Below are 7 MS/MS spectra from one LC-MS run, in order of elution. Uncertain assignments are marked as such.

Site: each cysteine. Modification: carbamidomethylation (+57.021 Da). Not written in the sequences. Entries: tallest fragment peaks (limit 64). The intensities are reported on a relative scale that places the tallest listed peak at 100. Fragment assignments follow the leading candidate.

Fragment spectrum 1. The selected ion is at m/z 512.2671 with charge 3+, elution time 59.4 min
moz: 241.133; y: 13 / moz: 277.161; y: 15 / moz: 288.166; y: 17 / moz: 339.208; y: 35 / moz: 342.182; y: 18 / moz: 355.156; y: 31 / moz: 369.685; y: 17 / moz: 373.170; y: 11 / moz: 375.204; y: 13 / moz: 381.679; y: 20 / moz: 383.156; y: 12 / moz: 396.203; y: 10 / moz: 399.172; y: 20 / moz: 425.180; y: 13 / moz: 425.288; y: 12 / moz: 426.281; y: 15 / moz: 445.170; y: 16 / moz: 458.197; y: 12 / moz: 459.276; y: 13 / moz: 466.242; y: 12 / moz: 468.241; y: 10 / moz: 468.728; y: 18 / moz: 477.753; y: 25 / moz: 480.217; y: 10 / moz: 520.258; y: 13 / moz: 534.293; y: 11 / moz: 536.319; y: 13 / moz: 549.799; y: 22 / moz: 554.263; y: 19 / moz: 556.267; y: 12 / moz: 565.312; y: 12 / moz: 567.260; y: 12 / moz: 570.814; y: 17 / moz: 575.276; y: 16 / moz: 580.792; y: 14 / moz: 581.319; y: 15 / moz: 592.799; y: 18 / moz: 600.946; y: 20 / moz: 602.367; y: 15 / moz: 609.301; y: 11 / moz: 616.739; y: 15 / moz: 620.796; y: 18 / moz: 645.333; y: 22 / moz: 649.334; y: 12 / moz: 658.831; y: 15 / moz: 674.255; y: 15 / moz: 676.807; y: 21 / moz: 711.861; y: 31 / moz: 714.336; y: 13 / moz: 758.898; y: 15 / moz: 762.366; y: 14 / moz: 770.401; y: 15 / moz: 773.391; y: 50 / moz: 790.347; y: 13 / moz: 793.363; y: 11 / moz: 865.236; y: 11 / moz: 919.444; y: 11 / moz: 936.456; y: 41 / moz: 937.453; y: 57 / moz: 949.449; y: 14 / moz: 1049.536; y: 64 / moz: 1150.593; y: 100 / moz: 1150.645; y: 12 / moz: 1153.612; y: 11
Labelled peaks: y6 = 773.39 | y7 +Y = 936.46 | y7++ = 468.73 | y8 +L = 1049.54 | y9 +T = 1150.59 | b10++ = 580.79 | y5-NH3 = 609.30 | y7-NH3 = 919.44 | y11-NH3++ = 645.33 | b5-H2O = 468.24 | b6-H2O = 581.32 | internal DGVT = 373.17 | internal YFN = 425.18 | internal NHEV = 480.22
Interpretation: LDGVTLYFNHEVK
Reliability: 0.90
Close rivals: none in contention
Theoretical neutral mass: 1533.7827 Da

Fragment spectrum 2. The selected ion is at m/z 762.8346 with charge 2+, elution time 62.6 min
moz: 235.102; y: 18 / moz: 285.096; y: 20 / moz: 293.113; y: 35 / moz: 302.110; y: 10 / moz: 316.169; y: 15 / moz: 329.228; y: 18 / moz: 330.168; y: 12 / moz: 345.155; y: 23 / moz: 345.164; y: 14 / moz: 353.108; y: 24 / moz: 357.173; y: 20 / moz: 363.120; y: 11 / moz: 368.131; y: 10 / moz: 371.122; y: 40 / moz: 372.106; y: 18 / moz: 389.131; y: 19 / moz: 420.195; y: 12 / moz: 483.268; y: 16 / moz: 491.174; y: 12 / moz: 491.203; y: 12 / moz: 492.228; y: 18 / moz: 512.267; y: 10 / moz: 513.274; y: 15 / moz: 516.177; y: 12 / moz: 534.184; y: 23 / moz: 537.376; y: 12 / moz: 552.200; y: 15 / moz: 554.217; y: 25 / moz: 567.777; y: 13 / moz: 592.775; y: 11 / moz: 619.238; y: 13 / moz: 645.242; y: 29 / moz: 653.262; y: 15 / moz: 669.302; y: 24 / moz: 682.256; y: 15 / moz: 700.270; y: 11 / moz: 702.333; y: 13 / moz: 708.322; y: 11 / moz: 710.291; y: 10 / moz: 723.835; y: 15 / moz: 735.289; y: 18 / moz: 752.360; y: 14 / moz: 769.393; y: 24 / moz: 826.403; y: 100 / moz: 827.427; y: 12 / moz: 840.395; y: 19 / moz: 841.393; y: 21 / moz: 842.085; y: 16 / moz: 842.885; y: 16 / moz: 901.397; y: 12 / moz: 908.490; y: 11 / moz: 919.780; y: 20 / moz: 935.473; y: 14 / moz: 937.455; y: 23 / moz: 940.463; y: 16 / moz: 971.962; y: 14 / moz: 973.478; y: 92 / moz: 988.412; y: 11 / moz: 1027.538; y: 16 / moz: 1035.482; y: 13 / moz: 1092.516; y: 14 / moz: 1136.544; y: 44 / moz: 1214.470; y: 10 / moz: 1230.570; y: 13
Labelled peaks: y6 = 769.39 | y7 +G = 826.40 | y8 +F = 973.48 | y9 +Y = 1136.54 | b4 = 389.13 | b5 +Y = 552.20 | y6-NH3 = 752.36 | b4-H2O = 371.12 | b5-H2O = 534.18 | b11-NH3 = 1214.47
Interpretation: DGSEYFGPYTNFK
Reliability: 0.90
Close rivals: none in contention
Theoretical neutral mass: 1523.6569 Da

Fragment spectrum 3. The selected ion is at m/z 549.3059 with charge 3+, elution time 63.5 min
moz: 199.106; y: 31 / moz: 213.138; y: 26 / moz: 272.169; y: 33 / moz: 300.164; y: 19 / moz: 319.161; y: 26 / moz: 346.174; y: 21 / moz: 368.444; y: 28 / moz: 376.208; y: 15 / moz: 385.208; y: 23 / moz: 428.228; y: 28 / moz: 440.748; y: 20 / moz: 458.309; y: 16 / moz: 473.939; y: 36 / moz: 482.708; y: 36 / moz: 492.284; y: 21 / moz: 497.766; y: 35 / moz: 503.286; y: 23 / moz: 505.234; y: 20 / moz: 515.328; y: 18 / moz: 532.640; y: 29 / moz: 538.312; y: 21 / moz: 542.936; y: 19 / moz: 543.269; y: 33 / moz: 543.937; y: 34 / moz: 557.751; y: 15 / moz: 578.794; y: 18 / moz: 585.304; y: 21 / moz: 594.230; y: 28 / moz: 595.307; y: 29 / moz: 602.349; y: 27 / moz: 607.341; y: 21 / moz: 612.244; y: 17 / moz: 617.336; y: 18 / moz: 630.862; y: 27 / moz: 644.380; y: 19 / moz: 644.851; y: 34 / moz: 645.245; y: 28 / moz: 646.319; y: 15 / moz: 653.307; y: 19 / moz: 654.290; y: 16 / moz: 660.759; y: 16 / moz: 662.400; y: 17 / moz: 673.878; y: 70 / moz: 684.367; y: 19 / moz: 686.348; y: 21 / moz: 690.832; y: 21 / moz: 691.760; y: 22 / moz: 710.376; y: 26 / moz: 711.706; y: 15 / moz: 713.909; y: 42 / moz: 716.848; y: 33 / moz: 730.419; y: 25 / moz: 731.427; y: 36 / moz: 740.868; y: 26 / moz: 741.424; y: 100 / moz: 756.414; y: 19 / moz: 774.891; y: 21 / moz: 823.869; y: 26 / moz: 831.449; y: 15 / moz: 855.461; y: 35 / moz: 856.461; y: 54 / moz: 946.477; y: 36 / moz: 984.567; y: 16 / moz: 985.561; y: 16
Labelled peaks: y4 = 458.31 | y5 +G = 515.33 | y6 +E = 644.38 | y7 +P = 741.42 | y8 +N = 855.46 | y9++ +K = 492.28 | y12++ +SYI = 673.88 | y13++ +L = 730.42
Interpretation: WLSYIKNPEGALVR
Reliability: 0.99
Close rivals: none in contention
Theoretical neutral mass: 1644.8988 Da

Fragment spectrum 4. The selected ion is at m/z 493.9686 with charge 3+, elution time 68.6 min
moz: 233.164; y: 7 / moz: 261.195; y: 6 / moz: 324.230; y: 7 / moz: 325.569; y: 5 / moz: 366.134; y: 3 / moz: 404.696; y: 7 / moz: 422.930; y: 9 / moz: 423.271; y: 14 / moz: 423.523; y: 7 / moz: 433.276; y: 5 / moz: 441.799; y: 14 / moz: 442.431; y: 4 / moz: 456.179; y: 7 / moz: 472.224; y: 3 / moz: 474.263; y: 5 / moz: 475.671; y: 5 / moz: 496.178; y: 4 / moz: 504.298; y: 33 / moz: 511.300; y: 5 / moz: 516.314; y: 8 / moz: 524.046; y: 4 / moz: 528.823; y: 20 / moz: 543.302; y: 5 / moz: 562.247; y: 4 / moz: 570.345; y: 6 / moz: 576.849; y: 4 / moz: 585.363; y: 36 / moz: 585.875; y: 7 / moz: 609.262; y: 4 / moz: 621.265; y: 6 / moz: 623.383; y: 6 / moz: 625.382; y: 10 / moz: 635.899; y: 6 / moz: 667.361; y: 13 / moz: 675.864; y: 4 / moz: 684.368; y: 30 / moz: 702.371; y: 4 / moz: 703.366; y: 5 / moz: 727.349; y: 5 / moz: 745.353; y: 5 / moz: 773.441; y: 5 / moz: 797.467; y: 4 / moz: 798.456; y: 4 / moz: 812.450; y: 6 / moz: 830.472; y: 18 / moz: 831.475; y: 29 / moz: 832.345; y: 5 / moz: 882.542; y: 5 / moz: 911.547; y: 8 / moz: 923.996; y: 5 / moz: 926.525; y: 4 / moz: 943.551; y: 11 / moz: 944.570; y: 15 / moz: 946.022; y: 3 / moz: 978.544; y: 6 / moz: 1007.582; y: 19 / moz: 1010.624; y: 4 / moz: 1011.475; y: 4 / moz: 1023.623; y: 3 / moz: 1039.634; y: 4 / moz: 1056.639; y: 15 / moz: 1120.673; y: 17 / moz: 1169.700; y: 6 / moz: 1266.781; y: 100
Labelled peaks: y6 = 773.44 | y7 +G = 830.47 | y8 +L = 943.55 | y9 +I = 1056.64 | y9++ = 528.82 | y10++ +L = 585.36 | y11 +P = 1266.78 | y11+++ = 422.93 | y7-H2O = 812.45 | y8-NH3 = 926.53 | y10-NH3++ = 576.85 | y11-NH3++ = 625.38 | internal PLI = 324.23
Interpretation: NVPLILGERDILK
Reliability: 0.99
Close rivals: none in contention
Theoretical neutral mass: 1478.8821 Da

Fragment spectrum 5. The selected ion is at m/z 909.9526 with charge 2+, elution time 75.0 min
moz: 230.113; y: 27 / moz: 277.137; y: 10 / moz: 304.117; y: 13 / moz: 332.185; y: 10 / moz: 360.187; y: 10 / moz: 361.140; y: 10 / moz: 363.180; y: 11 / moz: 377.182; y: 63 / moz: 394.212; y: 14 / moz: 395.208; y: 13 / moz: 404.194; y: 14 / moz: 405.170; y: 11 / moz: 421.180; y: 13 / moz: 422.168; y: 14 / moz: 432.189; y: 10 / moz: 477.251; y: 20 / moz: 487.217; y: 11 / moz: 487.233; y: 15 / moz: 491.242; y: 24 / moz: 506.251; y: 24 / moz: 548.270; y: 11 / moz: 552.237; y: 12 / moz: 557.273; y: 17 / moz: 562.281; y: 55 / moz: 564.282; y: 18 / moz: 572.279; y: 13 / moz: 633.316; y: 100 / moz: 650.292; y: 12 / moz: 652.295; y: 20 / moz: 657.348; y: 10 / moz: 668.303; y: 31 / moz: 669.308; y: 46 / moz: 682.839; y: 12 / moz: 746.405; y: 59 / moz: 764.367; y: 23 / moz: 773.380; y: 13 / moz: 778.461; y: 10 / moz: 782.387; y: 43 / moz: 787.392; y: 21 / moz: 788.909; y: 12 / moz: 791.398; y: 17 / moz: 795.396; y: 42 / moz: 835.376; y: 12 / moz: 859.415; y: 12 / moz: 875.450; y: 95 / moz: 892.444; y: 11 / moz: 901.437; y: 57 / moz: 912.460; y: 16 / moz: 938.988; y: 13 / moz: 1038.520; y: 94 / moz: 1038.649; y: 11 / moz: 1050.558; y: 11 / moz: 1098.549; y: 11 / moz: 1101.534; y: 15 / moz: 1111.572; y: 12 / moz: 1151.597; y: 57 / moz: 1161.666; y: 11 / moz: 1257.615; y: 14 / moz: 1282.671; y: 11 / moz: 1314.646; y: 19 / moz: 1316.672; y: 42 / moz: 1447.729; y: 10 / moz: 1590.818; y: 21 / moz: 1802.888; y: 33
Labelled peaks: y3 +TDK = 363.18 | y4 +Q = 491.24 | y5 +A = 562.28 | y6 +A = 633.32 | y7 +L = 746.41 | y8 +E = 875.45 | y9 +Y = 1038.52 | y10 +L = 1151.60 | y11 +Y = 1314.65 | y13++ +FQ = 795.40 | y14++ +Q = 859.42 | b2 +TQ = 230.11 | b3 +F = 377.18 | b5 +QY = 668.30 | b10 = 1257.62 | b4-H2O = 487.23 | b5-H2O = 650.29 | b6-NH3 = 764.37 | precursor-NH3++ = 901.44 | internal QFQ = 404.19
Interpretation: TQFQYLYELAAQTDK
Reliability: 0.99
Close rivals: none in contention
Theoretical neutral mass: 1817.8836 Da

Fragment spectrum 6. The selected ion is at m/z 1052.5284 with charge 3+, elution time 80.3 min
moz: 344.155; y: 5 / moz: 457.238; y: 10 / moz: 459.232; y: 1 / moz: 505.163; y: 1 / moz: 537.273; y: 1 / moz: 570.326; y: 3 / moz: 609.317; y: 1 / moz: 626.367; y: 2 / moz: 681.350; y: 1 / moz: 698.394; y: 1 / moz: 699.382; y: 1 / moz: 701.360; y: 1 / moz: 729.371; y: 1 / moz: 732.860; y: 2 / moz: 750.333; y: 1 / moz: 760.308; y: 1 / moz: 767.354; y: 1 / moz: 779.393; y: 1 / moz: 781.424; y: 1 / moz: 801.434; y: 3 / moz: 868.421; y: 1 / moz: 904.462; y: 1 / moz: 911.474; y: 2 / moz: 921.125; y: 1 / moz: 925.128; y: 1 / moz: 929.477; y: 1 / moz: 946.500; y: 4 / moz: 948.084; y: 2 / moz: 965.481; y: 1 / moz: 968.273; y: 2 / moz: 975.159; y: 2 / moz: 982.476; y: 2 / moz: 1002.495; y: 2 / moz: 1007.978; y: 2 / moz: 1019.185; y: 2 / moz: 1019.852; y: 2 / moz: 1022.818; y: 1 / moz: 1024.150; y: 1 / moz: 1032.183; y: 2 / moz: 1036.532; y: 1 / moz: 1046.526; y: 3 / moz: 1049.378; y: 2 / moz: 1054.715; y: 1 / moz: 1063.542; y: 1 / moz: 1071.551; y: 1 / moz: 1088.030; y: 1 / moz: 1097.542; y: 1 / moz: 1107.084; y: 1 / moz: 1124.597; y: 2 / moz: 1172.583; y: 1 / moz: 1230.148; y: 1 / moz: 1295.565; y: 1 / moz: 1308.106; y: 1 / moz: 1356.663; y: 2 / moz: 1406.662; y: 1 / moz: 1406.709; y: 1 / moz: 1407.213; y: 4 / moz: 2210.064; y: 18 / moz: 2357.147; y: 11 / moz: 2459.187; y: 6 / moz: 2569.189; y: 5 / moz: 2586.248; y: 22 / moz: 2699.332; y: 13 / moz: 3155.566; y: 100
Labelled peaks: y12++ = 732.86 | y19 = 2210.06 | y20 +F = 2357.15 | y22 +QT = 2586.25 | y23 +I = 2699.33 | y24++ +L = 1406.71 | b3 +TNQ = 344.16 | b4 +L = 457.24 | b5 +I = 570.33 | b6 +Q = 698.39 | b8 +TF = 946.50 | y22-NH3 = 2569.19 | b6-NH3 = 681.35 | b7-H2O = 781.42 | b8-NH3 = 929.48 | b10-H2O = 1124.60 | precursor-H2O+++ = 1046.53 | precursor = 3155.57
Interpretation: TNQLIQTFPVSSEFVFENIYSTYKGDK
Reliability: 0.90
Close rivals: none in contention
Theoretical neutral mass: 3154.5499 Da

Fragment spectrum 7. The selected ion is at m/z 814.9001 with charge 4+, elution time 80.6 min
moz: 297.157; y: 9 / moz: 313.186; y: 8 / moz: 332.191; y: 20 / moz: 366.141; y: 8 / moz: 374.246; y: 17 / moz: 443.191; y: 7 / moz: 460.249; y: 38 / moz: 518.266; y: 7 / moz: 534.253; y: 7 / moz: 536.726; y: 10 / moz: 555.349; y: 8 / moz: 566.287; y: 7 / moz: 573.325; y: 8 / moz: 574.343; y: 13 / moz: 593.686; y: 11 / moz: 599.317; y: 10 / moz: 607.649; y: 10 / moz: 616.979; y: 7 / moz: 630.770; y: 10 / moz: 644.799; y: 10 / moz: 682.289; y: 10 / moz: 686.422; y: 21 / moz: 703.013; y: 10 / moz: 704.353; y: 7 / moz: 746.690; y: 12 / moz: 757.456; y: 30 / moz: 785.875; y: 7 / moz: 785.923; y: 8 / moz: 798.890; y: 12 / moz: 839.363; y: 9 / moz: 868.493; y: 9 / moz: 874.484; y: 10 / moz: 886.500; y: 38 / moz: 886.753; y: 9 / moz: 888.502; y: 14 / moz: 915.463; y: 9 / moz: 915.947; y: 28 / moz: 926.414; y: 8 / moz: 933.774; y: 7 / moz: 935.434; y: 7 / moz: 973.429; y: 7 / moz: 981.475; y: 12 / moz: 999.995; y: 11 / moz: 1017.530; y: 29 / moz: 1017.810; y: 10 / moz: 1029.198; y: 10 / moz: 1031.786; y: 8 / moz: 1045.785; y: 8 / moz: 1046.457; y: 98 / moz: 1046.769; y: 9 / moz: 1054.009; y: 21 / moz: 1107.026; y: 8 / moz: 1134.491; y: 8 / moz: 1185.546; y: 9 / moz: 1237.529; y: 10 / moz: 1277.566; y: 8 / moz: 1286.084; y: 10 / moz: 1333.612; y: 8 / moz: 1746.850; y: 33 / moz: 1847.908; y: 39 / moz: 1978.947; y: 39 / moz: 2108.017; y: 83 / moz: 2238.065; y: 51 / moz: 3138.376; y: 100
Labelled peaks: y3 +ANK = 332.19 | y4 +Q = 460.25 | y5 +I = 573.33 | y6 +L = 686.42 | y7 +A = 757.46 | y8 +E = 886.50 | y9 +M = 1017.53 | b3 +FLL = 374.25 | b16 = 1746.85 | b23++ = 1286.08 | y8-H2O = 868.49 | b23-NH3++ = 1277.57 | b24-H2O++ = 1333.61 | precursor-CH4SO++++ = 798.89 | internal IQA = 313.19
Interpretation: FLLIHGSGDDNVHVQNSMQM[Oxidation]MEALIQANK
Reliability: 0.45
Close rivals: FLLIHGSGDDNVHVQNSM[Oxidation]QMMEALIQANK, 0.40
The doubt is over which residue is modified.

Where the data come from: Sample source (organism): Flavobacterium johnsoniae. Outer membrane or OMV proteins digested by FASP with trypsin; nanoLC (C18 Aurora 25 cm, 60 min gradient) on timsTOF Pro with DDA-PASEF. Recorded for this sample: medium: CYE medium. The protease used was trypsin. Spectra from timsTOF Pro.